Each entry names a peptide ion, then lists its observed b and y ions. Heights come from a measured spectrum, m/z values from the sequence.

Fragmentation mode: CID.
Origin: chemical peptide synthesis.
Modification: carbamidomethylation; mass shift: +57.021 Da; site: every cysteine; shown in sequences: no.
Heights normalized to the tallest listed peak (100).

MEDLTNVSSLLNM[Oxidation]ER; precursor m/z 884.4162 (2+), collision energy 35
304.162[2] "y2"
376.117[7] "b3"
451.197[5] "y3"
489.201[3] "b4"
565.240[32] "y4"
590.249[5] "b5"
678.324[28] "y5"
696.861[5] "y12^2"
704.292[4] "b6"
754.375[2] "y13^2"
791.408[15] "y6"
803.360[33] "b7"
818.896[2] "y14^2"
878.440[6] "y7"
890.392[2] "b8"
965.472[100] "y8"
977.424[3] "b9"
1064.541[16] "y9"
1090.509[10] "b10"
1178.583[21] "y10"
1203.593[14] "b11"
1279.631[17] "y11"
1317.635[4] "b12"
1392.715[3] "y12"
1464.671[3] "b13"
1507.742[2] "y13"
1593.714[4] "b14"

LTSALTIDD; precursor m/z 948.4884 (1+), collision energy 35
373.208[9] "b4"
463.203[9] "y4"
486.292[38] "b5"
576.288[16] "y5"
587.340[50] "b6"
647.325[9] "y6"
700.424[100] "b7"
734.357[19] "y7"
815.451[100] "b8"

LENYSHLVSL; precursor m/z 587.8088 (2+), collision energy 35
219.134[43] "y2"
243.134[7] "b2"
318.202[3] "y3"
357.177[4] "b3"
429.211[3] "b7^2"
431.286[5] "y4"
466.745[2] "y8^2"
478.745[10] "b8^2"
520.240[3] "b4"
522.261[27] "b9^2"
531.267[3] "y9^2"
568.345[2] "y5"
655.377[7] "y6"
744.331[3] "b6"
818.441[4] "y7"
857.415[8] "b7"
932.484[19] "y8"
956.484[100] "b8"
1043.516[7] "b9"
1061.526[2] "y9"

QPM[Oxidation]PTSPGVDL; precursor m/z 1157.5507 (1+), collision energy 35
500.271[100] "y5"
571.254[2] "b5"
587.304[27] "y6"
658.286[8] "b6"
785.404[40] "y8"
812.361[1] "b8"
911.429[7] "b9"
932.439[17] "y9"
1026.456[10] "b10"
1029.492[4] "y10"

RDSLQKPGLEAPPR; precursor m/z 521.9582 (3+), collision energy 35
175.119[3] "y1"
272.172[6] "y2"
341.698[1] "y6^2"
359.167[4] "b3"
369.224[26] "y3"
370.208[5] "y7^2"
413.233[10] "b7^2"
418.735[100] "y8^2"
440.262[46] "y4"
441.743[13] "b8^2"
472.251[21] "b4"
482.782[13] "y9^2"
498.285[4] "b9^2"
562.807[7] "b10^2"
569.304[37] "y5"
598.325[6] "b11^2"
600.310[66] "b5"
646.852[5] "b12^2"
682.388[15] "y6"
695.378[2] "b13^2"
704.383[7] "y13^2"
728.405[84] "b6"
739.410[27] "y7"
836.462[60] "y8"
964.557[2] "y9"

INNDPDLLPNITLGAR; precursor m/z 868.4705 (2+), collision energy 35
303.178[2] "y3"
416.262[2] "y4"
457.204[10] "b4"
517.309[9] "y5"
554.257[1] "b5"
640.372[6] "y12^2"
669.284[4] "b6"
744.436[1] "y7"
754.907[3] "y14^2"
782.368[15] "b7"
811.928[3] "y15^2"
841.489[100] "y8"
895.452[39] "b8"
954.573[27] "y9"
1067.657[5] "y10"
1182.684[2] "y11"
1219.632[6] "b11"
1279.737[44] "y12"
1320.679[1] "b12"
1394.764[4] "y13"
1433.763[4] "b13"
1508.807[1] "y14"
1561.822[2] "b15"

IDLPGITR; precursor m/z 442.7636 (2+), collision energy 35
175.119[2] "y1"
229.118[18] "b2"
272.166[8] "y5^2"
276.167[5] "y2"
328.708[38] "y6^2"
342.202[39] "b3"
386.222[9] "y7^2"
446.272[1] "y4"
543.325[100] "y5"
609.361[2] "b6"
656.409[27] "y6"
771.436[6] "y7"